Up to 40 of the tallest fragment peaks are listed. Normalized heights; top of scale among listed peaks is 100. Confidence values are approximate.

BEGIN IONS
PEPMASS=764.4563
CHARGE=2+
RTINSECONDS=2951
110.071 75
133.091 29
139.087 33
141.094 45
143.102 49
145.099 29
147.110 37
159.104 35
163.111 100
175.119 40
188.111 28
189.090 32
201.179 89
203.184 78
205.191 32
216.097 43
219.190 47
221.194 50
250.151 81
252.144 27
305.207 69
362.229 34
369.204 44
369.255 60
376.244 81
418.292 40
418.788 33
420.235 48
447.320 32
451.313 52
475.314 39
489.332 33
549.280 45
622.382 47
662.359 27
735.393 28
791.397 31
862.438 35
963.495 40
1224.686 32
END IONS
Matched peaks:
451.313: y1+
362.229: b1+
475.314: b2+
622.382: b3+
447.320: a2+
Proposed peptides: {"[iTRAQ8plex]-GIFPVVC[Carbamidomethyl]K[iTRAQ8plex]": "90%"}
Calculated monoisotopic mass: 1526.9104 Da; Intensity explained: 11%; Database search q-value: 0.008; Protein match: Pyruvate kinase (PKM, A0A0B8S031); Location: 468-475

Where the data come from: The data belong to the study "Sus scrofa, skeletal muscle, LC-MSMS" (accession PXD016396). The sample is from Sus scrofa domesticus. Weaned piglets were fed a control diet (1.31% lysine), a lysine-deficient diet (0.83%), or a lysine-deficient diet followed by rescue with the control level, to test whether satellite cells and the mTORC1 pathway mediate lysine-driven muscle growth. Longissimus dorsi muscle from day 28 was analysed by 8-plex iTRAQ proteomics, with the three diet groups multiplexed in each run. Conditions of this sample: run type: fraction series; strain: Duroc x Landrace x Large White crossbred; material: longissimus dorsi skeletal muscle; multiplexed diets: control (1.31% lysine), lysine deficiency (0.83% lysine), lysine rescue, pooled reference; fraction: 8. Enzymatic digestion was performed using trypsin. Spectra were acquired by HCD fragmentation; the instrument was Orbitrap Fusion.